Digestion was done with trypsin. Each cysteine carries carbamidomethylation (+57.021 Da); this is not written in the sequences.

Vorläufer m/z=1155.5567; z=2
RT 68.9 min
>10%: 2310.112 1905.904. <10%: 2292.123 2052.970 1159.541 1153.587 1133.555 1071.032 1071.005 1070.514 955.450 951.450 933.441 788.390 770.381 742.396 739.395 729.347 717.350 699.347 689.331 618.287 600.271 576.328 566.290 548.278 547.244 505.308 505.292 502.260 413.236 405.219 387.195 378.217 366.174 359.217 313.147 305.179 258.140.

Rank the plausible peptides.
AVSFPNTAYSLPCYYAVTGTK [secure, 99%]

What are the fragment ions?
{"258.14": "b3", "305.18": "y3", "313.15": "internal PNT", "387.20": "b4-H2O", "405.22": "b4", "502.26": "b5", "505.29": "y5", "547.24": "internal PNTAY", "576.33": "y6", "699.35": "b7-H2O", "717.35": "b7", "739.40": "y7", "770.38": "b8-H2O", "788.39": "b8", "933.44": "b9-H2O", "951.45": "b9", "1070.51": "y19 2+", "1133.56": "b11-H2O", "1159.54": "y10", "1905.90": "y17", "2052.97": "y18"}

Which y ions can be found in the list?
y3, y5, y6, y7, y10, y17, y18 and y19.